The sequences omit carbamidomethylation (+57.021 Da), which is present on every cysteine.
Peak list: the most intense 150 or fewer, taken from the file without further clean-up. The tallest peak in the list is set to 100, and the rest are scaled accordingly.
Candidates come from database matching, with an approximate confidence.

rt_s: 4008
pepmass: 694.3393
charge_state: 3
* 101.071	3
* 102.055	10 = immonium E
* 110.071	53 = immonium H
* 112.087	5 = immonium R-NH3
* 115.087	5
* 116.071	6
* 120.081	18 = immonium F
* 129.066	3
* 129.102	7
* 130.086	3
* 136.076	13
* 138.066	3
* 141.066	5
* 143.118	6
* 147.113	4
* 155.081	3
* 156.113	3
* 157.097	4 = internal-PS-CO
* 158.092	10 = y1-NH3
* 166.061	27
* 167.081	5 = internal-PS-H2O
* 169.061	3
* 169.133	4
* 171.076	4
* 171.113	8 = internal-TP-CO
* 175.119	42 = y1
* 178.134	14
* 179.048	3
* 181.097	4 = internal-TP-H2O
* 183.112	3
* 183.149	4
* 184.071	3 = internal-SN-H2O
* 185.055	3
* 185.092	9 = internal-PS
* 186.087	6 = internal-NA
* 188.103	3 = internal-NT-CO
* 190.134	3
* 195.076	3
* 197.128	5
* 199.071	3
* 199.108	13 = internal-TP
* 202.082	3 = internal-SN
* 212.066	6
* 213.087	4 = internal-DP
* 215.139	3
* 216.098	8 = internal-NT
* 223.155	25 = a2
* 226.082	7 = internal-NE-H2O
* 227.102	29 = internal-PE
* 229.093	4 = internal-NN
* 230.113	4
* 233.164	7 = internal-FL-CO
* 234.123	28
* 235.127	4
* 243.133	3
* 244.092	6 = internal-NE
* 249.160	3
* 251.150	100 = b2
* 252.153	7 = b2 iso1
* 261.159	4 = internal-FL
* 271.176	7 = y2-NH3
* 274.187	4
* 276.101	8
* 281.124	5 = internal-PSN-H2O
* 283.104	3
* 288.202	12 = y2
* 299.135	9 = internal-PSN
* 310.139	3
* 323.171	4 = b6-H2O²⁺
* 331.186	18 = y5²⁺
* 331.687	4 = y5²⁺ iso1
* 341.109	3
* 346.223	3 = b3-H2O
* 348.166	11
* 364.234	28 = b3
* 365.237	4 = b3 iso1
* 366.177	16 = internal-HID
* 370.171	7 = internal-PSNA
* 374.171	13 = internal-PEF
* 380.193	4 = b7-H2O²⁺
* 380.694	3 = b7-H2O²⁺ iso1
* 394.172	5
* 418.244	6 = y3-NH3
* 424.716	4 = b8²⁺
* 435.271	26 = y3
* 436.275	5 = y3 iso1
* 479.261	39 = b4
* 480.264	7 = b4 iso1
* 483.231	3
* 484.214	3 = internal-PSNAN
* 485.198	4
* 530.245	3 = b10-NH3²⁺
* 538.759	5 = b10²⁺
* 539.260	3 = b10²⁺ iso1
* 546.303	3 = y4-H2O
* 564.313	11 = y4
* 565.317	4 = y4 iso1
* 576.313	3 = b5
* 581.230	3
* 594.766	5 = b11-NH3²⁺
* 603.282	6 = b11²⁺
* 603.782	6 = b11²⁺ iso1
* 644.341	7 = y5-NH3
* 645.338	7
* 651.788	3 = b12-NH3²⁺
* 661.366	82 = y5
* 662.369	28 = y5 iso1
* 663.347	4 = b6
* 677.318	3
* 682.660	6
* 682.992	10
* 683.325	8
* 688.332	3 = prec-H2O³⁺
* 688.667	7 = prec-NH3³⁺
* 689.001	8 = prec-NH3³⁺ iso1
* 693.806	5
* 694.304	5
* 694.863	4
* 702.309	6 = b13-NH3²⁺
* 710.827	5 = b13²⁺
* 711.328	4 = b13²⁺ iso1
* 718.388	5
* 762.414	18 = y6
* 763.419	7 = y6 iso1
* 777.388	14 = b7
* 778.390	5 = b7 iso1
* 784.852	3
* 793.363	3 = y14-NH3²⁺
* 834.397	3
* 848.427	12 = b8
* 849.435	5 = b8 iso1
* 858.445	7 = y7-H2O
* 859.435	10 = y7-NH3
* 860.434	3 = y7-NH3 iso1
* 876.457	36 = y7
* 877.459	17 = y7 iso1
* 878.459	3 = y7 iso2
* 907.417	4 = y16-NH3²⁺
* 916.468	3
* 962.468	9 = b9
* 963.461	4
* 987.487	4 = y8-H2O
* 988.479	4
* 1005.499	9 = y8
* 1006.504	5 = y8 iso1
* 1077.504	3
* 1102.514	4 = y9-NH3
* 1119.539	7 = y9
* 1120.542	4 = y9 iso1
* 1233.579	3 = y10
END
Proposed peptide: LHIDPSNANNENTPEFLR (prob. 99%)
Elemental formula: C89H137N27O31 | Calculated monoisotopic mass: 2079.9974 Da | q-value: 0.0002 | Protein match: Histone deacetylase (Bma-hda-1, A0A0H5S053) | Protein positions: 343-360 | Order taken from the database: L1-H2

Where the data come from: The sample material stems from Brugia malayi. Sample conditions: material: microfilariae; time: microfilariae; treatment: PNGase F deglycosylation in 18O water; extract: total tryptic peptides (no enrichment). enzyme=trypsin. Which instrument and fragmentation? Q Exactive and HCD.